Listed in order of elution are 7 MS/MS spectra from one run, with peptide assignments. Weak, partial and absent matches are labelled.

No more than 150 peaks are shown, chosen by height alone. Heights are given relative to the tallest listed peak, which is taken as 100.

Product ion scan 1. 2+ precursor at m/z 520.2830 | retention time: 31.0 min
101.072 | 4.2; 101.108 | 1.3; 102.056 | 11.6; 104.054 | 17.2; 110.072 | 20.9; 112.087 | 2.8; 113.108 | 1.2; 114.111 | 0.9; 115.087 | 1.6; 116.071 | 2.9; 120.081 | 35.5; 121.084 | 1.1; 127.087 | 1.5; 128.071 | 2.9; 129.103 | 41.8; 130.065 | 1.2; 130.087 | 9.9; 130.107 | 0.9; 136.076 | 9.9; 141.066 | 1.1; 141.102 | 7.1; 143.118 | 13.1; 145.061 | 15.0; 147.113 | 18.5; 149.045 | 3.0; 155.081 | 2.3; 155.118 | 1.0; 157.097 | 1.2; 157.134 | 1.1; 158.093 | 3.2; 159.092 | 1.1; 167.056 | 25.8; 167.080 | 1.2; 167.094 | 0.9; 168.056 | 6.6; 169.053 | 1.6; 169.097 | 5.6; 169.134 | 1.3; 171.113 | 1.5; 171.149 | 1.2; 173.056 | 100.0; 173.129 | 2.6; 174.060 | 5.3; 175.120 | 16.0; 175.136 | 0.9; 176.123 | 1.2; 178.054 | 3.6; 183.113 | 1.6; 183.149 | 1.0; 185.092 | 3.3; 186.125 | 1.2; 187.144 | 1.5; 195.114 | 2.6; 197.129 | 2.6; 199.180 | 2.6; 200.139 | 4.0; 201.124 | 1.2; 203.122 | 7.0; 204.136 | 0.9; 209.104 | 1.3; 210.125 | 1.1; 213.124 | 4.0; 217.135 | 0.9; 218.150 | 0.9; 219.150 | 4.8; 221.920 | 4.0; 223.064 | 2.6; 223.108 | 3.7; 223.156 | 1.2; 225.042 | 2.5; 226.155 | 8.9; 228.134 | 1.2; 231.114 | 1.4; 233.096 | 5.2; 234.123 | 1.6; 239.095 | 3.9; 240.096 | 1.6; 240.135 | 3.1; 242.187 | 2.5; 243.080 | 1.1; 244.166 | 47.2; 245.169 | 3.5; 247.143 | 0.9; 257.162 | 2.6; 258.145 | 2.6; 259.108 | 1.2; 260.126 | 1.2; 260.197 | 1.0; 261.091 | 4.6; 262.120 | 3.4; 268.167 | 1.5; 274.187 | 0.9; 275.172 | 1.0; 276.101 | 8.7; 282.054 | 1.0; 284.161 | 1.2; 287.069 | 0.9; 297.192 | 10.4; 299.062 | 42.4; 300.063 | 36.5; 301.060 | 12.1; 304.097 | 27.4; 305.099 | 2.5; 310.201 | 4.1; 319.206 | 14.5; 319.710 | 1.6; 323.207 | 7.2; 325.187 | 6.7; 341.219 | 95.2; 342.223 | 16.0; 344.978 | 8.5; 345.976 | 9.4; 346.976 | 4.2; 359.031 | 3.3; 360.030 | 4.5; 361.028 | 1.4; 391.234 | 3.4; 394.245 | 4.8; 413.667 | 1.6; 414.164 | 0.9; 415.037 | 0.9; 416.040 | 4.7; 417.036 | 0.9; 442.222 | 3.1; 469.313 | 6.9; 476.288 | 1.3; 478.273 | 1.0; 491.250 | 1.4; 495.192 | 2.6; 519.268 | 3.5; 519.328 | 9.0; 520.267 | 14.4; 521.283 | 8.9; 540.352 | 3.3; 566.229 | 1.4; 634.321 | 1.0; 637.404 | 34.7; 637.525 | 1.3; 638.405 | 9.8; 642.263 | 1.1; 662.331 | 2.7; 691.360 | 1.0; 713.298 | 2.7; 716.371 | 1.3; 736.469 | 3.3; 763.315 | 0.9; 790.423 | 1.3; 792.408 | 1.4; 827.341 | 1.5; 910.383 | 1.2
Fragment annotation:
101.11 K immonium
102.06 E immonium
104.05 M immonium
129.10 y1-H2O
130.09 y1-NH3
130.11 y1-H2O isotope
141.10 int. PA-CO
145.06 a1
147.11 y1
169.10 int. PA
169.13 int. VP-CO
173.06 b1
174.06 b1 isotope
195.11 int. PP
197.13 int. VP
200.14 int. AK
226.16 y2-H2O
244.17 y2
245.17 y2 isotope
268.17 int. VPA
276.10 a2
297.19 int. PAK
304.10 b2
305.10 b2 isotope
319.21 y6++
319.71 y6++ isotope
323.21 y3-H2O
341.22 y3
342.22 y3 isotope
394.25 int. PAKP
469.31 y4
540.35 y5
637.40 y6
638.41 y6 isotope
736.47 y7
Likeliest peptide: (carb)-EMVPAKPPK, high, 99%

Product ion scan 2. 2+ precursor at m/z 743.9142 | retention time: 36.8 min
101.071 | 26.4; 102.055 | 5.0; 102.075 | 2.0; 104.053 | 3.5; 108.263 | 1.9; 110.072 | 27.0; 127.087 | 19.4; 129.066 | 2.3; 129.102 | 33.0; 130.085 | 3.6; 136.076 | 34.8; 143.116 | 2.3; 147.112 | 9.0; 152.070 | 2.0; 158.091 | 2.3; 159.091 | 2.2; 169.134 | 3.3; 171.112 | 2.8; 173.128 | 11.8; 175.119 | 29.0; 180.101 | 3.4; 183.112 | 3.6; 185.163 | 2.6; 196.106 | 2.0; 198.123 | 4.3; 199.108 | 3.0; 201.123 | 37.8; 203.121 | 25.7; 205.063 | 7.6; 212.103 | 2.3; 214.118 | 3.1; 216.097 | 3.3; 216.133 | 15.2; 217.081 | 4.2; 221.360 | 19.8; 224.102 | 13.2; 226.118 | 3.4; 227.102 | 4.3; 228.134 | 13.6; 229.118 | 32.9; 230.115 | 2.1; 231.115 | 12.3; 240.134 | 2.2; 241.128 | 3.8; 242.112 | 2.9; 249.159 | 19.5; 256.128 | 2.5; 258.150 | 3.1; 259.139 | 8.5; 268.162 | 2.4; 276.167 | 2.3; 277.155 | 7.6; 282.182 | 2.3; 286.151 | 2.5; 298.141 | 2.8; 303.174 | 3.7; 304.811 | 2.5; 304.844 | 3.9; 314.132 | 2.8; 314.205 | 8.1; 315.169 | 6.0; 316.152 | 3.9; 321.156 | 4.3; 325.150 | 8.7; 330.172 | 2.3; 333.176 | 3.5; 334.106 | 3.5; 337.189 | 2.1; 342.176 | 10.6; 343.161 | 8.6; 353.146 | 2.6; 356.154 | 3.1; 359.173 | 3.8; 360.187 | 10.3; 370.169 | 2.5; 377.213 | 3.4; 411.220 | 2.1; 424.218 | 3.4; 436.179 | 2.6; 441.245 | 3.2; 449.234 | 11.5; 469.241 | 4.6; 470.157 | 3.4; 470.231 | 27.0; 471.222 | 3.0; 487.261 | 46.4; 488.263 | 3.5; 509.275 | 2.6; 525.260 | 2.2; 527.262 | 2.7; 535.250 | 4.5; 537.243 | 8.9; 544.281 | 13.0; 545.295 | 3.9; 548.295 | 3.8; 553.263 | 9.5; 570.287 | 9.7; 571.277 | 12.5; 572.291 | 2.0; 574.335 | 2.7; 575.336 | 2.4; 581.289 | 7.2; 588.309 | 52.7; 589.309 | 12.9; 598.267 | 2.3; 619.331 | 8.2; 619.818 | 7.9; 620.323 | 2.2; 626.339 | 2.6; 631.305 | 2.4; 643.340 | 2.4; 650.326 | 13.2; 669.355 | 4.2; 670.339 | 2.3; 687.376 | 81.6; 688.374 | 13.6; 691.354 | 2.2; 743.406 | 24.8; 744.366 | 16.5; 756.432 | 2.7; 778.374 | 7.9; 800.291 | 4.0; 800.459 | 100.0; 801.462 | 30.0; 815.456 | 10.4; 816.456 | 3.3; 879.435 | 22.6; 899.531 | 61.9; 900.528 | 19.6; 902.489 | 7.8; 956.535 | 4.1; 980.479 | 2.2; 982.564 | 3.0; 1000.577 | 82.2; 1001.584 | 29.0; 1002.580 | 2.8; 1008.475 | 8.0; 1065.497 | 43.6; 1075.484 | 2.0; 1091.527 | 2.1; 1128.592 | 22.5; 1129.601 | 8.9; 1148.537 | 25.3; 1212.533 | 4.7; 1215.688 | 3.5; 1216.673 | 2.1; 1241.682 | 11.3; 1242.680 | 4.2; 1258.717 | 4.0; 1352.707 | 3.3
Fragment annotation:
101.07 Q immonium
102.06 E immonium
102.08 Q immonium isotope
158.09 y1-NH3
171.11 int. TP-CO
175.12 y1
199.11 int. TP
201.12 a2
216.10 int. SQ
229.12 b2
259.14 int. SK(carb)
286.15 y2-NH3
298.14 b3-H2O
303.17 y2
316.15 b3
342.18 int. SK(carb)T-H2O
360.19 int. SK(carb)T
469.24 b4-H2O
470.23 b4-NH3
487.26 y4
488.26 y4 isotope
570.29 b5-H2O
571.28 b5-NH3
588.31 b5
589.31 b5 isotope
669.36 b6-H2O
670.34 b6-NH3
687.38 b6
688.37 b6 isotope
800.46 b7
801.46 b7 isotope
899.53 b8
900.53 b8 isotope
982.56 b9-H2O
1000.58 b9
1001.58 b9 isotope
1002.58 b9 2nd isotope
1241.68 y11-NH3
1242.68 y11-NH3 isotope
1258.72 y11
Likeliest peptide: VESK(carb)TVIVTPSQR, high, 98%

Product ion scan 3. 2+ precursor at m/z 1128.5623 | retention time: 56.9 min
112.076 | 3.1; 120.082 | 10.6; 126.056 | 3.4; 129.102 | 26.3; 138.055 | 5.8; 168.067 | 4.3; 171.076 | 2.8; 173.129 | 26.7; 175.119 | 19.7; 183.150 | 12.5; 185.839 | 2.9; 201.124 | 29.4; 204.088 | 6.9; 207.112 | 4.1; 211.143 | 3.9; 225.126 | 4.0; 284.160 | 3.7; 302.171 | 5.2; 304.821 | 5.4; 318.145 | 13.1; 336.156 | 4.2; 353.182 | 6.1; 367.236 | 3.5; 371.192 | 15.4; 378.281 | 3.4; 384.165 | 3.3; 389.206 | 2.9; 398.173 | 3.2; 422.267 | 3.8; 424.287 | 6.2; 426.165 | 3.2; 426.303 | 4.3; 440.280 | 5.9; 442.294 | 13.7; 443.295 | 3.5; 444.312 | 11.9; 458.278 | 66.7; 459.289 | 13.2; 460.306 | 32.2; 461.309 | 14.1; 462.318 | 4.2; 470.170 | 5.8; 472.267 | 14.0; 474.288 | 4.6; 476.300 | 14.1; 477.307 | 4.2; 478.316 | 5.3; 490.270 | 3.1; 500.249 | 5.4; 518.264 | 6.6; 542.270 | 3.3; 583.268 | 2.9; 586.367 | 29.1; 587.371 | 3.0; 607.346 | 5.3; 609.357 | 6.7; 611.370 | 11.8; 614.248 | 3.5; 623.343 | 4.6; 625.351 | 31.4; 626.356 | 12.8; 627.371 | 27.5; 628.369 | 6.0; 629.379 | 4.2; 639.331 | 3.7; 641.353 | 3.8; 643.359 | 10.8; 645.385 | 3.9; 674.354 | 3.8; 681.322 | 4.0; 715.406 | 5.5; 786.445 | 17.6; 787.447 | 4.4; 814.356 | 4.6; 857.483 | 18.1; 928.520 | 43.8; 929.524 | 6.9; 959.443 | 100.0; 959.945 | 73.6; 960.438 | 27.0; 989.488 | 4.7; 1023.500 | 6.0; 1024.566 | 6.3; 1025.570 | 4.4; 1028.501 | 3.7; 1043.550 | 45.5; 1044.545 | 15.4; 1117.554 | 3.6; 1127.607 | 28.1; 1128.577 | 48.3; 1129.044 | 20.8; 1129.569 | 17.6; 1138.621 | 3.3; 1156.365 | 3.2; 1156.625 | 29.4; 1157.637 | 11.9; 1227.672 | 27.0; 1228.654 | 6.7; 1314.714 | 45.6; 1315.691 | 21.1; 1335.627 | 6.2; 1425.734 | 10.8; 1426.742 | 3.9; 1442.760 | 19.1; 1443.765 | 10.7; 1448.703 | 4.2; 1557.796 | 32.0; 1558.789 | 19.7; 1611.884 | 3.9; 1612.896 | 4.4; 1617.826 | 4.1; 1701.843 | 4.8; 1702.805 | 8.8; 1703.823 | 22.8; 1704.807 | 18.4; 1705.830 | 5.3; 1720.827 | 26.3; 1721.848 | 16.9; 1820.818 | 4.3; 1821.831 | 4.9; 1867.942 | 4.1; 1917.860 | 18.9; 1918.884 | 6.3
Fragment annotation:
120.08 F immonium
173.13 a2
175.12 y1
201.12 b2
284.16 b3-H2O
302.17 b3
318.15 int. TSF-H2O
336.16 int. TSF
371.19 b4-H2O
389.21 b4
398.17 int. SFY
426.17 int. FYN(deam)
458.28 y4
518.26 b5-H2O
586.37 y5
587.37 y5 isotope
681.32 b6-H2O
715.41 y6
786.45 y7
787.45 y7 isotope
814.36 b7
857.48 y8
928.52 y9
929.52 y9 isotope
1028.50 y19++
1043.55 y10
1044.55 y10 isotope
1138.62 y11-H2O
1156.63 y11
1157.64 y11 isotope
1227.67 y12
1314.71 y13
1425.73 y14-NH3
1426.74 y14-NH3 isotope
1442.76 y14
1443.77 y14 isotope
1557.80 y15
1558.79 y15 isotope
1703.82 y16-NH3
1720.83 y16
1867.94 y17
Likeliest peptide: TVTSFYN(deam)QSAIDAAAEKPSVR, high, 99%

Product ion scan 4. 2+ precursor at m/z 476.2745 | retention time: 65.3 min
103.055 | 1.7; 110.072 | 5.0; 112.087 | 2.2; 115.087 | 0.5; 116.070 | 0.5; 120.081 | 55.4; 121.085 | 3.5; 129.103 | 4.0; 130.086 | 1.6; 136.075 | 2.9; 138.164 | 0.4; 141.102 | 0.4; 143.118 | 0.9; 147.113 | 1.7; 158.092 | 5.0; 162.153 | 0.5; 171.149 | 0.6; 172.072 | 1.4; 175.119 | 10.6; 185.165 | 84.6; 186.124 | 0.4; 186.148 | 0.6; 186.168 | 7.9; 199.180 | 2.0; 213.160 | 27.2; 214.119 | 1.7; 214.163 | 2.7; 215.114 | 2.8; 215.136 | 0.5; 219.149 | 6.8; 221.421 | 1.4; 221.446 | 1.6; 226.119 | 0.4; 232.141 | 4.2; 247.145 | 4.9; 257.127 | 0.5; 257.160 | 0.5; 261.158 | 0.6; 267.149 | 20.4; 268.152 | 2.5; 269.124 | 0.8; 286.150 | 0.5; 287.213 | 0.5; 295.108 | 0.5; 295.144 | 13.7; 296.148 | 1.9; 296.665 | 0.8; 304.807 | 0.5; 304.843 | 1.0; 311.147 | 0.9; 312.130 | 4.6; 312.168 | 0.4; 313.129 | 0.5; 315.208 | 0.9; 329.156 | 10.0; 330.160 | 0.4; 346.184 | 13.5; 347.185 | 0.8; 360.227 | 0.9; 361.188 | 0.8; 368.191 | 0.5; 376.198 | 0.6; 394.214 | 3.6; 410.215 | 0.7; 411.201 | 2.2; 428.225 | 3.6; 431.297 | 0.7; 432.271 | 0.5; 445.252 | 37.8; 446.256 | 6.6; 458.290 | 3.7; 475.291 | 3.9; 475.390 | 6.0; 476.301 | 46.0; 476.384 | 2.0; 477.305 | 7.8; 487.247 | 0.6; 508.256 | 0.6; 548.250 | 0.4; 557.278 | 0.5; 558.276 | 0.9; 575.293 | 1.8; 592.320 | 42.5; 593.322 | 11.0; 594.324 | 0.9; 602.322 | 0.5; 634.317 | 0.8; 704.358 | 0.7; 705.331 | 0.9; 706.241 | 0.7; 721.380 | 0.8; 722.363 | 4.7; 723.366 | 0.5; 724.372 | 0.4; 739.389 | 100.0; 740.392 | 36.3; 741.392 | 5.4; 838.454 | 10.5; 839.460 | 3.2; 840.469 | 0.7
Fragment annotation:
112.09 R-NH3 immonium
120.08 F immonium
121.09 F immonium isotope
158.09 y1-NH3
172.07 int. NG
175.12 y1
185.17 a2
186.12 int. VN-CO
186.17 a2 isotope
213.16 b2
214.12 int. VN
214.16 b2 isotope
215.11 y2-NH3
219.15 int. VF-CO
232.14 y2
247.15 int. VF
267.15 int. FF-CO
268.15 int. FF-CO isotope
295.14 int. FF
296.15 int. FF isotope
296.67 y5++
329.16 y3-NH3
330.16 y3-NH3 isotope
346.18 y3
347.19 y3 isotope
360.23 b3
361.19 int. FVN
394.21 int. VFF
428.23 y4-NH3
445.25 y4
446.26 y4 isotope
508.26 int. FFVN
575.29 y5-NH3
592.32 y5
593.32 y5 isotope
594.32 y5 2nd isotope
722.36 y6-NH3
723.37 y6-NH3 isotope
724.37 y6-NH3 2nd isotope
739.39 y6
740.39 y6 isotope
741.39 y6 2nd isotope
838.45 y7
839.46 y7 isotope
840.47 y7 2nd isotope
Likeliest peptide: LVFFVNGR, high, 99%

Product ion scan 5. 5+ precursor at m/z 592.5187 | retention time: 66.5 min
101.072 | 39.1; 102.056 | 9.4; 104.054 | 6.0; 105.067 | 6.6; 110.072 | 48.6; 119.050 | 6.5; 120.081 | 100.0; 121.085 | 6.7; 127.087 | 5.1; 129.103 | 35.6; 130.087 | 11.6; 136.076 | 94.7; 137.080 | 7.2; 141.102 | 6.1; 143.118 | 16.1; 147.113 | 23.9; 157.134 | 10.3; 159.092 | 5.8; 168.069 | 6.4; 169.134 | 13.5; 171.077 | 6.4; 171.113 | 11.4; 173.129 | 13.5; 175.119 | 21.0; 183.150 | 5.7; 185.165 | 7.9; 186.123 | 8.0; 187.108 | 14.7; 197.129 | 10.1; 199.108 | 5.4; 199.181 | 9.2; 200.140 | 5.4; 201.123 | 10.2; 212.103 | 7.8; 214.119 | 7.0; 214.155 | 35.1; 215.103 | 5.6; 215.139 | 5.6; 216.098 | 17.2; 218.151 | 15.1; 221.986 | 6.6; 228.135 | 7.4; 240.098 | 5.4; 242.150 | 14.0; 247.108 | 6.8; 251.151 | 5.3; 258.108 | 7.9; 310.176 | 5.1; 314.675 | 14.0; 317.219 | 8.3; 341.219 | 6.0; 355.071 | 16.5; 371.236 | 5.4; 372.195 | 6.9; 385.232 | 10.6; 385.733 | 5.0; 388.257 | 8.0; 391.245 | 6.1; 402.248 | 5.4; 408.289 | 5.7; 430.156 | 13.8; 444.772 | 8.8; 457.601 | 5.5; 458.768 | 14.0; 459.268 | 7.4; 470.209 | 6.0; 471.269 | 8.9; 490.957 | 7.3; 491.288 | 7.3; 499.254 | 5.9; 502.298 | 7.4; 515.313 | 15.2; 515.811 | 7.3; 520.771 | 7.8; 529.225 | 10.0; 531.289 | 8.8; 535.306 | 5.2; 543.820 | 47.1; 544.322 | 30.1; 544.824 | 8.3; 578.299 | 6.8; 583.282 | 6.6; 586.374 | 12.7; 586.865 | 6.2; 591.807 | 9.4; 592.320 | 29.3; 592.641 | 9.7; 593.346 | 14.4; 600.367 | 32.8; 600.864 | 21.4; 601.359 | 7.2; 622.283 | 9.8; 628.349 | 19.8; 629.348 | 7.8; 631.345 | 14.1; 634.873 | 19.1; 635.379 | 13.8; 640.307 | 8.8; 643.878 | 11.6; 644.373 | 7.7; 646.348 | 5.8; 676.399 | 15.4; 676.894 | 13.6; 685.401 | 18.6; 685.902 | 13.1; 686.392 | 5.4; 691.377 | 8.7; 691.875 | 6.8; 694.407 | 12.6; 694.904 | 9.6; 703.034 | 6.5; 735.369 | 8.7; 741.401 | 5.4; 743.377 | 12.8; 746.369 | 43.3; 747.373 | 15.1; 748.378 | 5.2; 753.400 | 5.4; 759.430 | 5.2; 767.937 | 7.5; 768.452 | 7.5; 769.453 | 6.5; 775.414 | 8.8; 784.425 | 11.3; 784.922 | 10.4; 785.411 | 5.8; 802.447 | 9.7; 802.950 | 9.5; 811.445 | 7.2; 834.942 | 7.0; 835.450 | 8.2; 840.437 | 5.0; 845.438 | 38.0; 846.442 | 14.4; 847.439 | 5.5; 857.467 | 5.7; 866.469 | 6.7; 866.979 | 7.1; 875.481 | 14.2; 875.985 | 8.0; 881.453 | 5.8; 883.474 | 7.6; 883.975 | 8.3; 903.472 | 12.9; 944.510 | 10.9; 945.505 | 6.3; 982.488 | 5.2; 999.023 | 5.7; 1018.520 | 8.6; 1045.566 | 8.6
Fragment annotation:
101.07 Q immonium
102.06 E immonium
110.07 H immonium
120.08 F immonium
121.09 F immonium isotope
129.10 y1-H2O
130.09 y1-NH3
136.08 Y immonium
137.08 Y immonium isotope
143.12 int. LG-CO
147.11 y1
171.11 int. LG
187.11 int. VD-CO
200.14 y2-H2O
201.12 y2-NH3
215.10 int. VD
216.10 int. SQ
218.15 y2
242.15 int. AVA
251.15 int. IH
317.22 y3
371.24 y4-NH3
385.23 b6++
385.73 b6++ isotope
388.26 y4
430.16 int. DENA
458.77 b7++
459.27 b7++ isotope
502.30 y5
515.31 b8++
515.81 b8++ isotope
535.31 b9-NH3++
543.82 b9++
544.32 b9++ isotope
544.82 b9++ 2nd isotope
592.32 precursor^5
600.37 b10++
600.86 b10++ isotope
631.35 y6
634.87 b11-H2O++
635.38 b11-H2O++ isotope
643.88 b11++
644.37 b11++ isotope
685.40 b12-H2O++
685.90 b12-H2O++ isotope
694.41 b12++
694.90 b12++ isotope
746.37 y7
747.37 y7 isotope
748.38 y7 2nd isotope
759.43 b13-NH3++
767.94 b13++
802.45 b14-H2O++
802.95 b14-H2O++ isotope
811.45 b14++
845.44 y8
846.44 y8 isotope
847.44 y8 2nd isotope
866.47 b15-H2O++
875.48 b15++
875.99 b15++ isotope
944.51 y9
999.02 b17-NH3++
1045.57 y10
Likeliest peptide: RKPIHHFLGISTFSQYTVVDENAVAK with an M+1 precursor, fairly high, 90%

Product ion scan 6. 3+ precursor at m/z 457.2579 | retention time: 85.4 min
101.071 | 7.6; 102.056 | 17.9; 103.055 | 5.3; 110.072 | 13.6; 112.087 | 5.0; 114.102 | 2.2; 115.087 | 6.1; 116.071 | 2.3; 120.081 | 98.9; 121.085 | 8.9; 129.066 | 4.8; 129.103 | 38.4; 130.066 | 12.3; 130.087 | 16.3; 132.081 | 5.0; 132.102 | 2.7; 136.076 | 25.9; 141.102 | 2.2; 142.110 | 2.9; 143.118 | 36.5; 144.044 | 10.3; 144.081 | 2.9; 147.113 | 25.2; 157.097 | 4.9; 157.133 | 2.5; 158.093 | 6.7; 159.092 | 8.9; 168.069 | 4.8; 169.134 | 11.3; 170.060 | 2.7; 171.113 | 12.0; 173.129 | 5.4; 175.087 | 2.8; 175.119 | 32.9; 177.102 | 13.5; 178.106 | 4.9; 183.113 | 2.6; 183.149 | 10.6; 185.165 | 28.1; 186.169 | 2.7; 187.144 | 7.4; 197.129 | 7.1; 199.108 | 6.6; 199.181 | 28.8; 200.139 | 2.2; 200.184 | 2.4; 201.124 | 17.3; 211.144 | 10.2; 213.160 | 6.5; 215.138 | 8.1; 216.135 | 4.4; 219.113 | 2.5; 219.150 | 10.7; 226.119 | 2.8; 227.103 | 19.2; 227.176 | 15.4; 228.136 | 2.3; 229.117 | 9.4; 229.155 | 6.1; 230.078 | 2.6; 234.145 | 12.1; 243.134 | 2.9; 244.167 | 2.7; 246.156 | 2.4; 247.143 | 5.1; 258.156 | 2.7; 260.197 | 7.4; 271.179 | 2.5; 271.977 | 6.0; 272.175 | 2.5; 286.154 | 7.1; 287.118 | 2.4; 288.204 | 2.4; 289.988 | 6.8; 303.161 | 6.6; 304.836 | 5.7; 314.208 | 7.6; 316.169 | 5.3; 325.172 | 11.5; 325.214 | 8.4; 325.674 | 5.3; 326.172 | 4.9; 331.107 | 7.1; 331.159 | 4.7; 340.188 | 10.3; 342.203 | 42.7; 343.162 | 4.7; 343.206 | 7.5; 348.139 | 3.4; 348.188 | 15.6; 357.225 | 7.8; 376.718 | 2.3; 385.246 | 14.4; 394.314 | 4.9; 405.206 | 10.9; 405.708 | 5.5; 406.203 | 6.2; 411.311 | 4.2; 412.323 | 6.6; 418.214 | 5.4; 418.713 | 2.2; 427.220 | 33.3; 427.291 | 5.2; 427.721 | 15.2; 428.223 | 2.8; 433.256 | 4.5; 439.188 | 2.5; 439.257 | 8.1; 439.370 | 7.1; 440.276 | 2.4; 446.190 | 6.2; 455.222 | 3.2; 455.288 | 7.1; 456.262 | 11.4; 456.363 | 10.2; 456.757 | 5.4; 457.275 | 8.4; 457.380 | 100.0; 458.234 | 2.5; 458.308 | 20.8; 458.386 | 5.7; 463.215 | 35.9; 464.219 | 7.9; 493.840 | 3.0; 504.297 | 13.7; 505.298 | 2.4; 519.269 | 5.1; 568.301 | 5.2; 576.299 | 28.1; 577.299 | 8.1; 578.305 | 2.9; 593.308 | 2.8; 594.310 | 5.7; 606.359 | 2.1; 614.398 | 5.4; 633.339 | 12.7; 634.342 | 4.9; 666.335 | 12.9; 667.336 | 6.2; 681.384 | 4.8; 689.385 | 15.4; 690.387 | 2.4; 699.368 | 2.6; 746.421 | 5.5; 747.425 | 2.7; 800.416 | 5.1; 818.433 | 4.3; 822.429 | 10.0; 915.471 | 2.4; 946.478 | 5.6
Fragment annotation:
102.06 E immonium
129.10 y1-H2O
130.09 y1-NH3
147.11 y1
199.18 a2
200.18 a2 isotope
216.14 y2-H2O
227.18 b2
234.15 y2
314.21 a3
326.17 int. DLP
331.16 y3-NH3
340.19 int. LPE
342.20 b3
343.16 int. IDN
343.21 b3 isotope
348.19 y3
427.29 a4
439.26 int. LDLP
446.19 y4-NH3
455.29 b4
463.22 y4
464.22 y4 isotope
568.30 int. PELID
576.30 y5
577.30 y5 isotope
578.31 y5 2nd isotope
681.38 b6
689.39 y6
690.39 y6 isotope
800.42 y7-H2O
818.43 y7
915.47 y8
Likeliest peptide: ILDLPELIDNSK, high, 99%

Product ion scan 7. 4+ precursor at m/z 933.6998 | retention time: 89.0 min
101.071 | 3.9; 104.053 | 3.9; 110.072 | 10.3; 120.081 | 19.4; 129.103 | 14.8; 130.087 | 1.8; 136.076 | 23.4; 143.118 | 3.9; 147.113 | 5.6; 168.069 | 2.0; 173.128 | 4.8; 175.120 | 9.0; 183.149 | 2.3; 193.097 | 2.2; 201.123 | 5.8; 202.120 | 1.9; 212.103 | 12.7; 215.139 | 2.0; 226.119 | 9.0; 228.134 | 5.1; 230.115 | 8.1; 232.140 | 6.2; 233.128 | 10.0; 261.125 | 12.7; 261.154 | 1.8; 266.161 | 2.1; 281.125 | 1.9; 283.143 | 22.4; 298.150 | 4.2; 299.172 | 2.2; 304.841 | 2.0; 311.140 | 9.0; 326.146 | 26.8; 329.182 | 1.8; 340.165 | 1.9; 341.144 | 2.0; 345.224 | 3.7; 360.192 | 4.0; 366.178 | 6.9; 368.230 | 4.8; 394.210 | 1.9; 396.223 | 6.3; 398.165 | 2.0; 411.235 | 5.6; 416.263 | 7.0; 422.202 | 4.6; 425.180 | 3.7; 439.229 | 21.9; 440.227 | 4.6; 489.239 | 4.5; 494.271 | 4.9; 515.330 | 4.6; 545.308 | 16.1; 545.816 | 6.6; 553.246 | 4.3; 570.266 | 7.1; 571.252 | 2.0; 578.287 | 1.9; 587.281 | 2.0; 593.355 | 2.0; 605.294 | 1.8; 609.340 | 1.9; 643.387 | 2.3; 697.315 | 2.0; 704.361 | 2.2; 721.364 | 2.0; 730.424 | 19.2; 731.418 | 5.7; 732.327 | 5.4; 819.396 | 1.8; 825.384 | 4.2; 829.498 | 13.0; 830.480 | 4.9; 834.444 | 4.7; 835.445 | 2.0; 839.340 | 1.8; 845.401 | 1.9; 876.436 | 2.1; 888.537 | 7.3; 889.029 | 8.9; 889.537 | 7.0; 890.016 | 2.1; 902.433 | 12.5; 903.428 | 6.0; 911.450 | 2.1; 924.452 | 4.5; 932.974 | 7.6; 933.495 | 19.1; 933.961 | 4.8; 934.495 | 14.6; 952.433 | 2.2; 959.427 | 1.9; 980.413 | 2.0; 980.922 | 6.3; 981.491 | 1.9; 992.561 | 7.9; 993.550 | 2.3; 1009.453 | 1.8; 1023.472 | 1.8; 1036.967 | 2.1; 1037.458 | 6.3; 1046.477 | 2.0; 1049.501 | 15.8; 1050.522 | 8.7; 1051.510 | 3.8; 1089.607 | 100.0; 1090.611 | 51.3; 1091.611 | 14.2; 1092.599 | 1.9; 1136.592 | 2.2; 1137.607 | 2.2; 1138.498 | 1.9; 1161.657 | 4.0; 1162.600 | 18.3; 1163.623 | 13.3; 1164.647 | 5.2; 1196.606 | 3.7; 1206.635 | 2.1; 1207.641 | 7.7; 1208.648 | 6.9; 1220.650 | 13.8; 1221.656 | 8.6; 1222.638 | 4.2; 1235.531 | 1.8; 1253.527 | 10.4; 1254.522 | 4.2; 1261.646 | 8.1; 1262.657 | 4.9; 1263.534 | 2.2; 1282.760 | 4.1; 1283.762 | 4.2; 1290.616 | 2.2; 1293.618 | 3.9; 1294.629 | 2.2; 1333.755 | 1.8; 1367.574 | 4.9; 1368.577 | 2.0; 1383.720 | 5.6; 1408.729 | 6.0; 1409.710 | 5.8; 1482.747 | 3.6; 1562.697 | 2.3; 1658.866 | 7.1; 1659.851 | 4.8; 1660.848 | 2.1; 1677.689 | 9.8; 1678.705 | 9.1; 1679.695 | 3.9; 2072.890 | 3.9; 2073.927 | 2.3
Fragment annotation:
101.07 Q immonium
104.05 M immonium
110.07 H immonium
120.08 F immonium
136.08 Y immonium
175.12 y1
212.10 int. NP
226.12 int. PQ
228.13 int. NL
230.12 int. TGA
232.14 y2
233.13 int. PY-CO
261.13 int. PY
283.14 a2
299.17 int. QGI
311.14 b2
326.15 int. PNN
341.14 int. DPQ
345.22 y3
360.19 int. PYV
396.22 int. PQGI
398.17 int. DPQG
416.26 y4
425.18 b3
439.23 int. IPNN
515.33 y5
545.31 y10++
643.39 y6
730.42 y7
829.50 y8
839.34 b16++
959.43 b9
980.41 b19++
980.92 b19++ isotope
992.56 y9
1036.97 b20++
1046.48 b10
1089.61 y10
1090.61 y10 isotope
1091.61 y10 2nd isotope
1220.65 y11
1221.66 y11 isotope
1235.53 a12
1263.53 b12
1333.76 y12
1562.70 b15
1658.87 y15
1677.69 b16
1678.71 b16 isotope
1679.70 b16 2nd isotope
2072.89 b20
Likeliest peptide: YFNPTGAHASGC(cam)IGEDPQGIPNNLMPYVSQVAIGR with an M+1 precursor, medium, 80% or YFNPTGAHASGC(cam)IGEDPQ(deam)GIPNNLMPYVSQVAIGR, very low, 5%

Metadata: The sample analysed here came from Homo sapiens. Sample conditions: material: liver tissue; method: LC-MS/MS, Q Exactive HF. Enzyme: trypsin. The experiment used HCD for fragmentation.